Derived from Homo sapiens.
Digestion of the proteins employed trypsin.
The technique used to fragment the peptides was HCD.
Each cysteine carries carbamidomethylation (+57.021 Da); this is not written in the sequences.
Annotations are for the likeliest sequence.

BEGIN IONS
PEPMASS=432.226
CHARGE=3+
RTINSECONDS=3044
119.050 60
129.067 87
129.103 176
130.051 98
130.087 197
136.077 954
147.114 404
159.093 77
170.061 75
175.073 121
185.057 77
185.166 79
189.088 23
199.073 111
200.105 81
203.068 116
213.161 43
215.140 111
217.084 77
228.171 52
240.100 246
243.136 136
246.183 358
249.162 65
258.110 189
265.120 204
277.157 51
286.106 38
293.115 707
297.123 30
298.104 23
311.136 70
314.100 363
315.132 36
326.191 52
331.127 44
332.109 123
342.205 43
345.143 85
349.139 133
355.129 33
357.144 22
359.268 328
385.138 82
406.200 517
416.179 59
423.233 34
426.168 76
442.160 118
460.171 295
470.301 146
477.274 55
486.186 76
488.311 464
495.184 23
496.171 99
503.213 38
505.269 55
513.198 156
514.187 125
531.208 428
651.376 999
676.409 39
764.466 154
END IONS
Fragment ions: y1 (147.114), y2 (246.183), y3 (359.268), y4 (488.311), y5 (651.376), y5^2+ (326.191), y6 (764.466), b2 (203.068), b3 (332.109), b4 (460.171), b5 (531.208), y1-18 (129.103), y1-17 (130.087), y2-18 (228.171), y4-18 (470.301), b2-18 (185.057), b3-18 (314.100), b4-18 (442.160), b5-18 (513.198), b5-17 (514.187), a2 (175.073), a5 (503.213), internal LV-28 (185.166), internal SE-28 (189.088), internal SE-18 (199.073), internal QA (200.105), internal LV (213.161), internal EL-28 (215.140), internal SE (217.084), internal EQ-18 (240.100), internal EL (243.136), internal LY-28 (249.162), internal EQ (258.110), internal YE-28 (265.120), internal LY (277.157), internal YE (293.115), internal ELV (342.205), internal SEQ (345.143), internal LYE (406.200), internal SEQA (416.179), internal YELV (505.269), imm. Y (136.077)
Interpretation: DSEQALYELVK (confidence 99%)
Modified residues: none
Bond coverage: 9 of 10
Source protein: Mesoderm induction early response protein 2 (MIER2, Q8N344)
Location: 266-276
Order taken from the database: D1-S2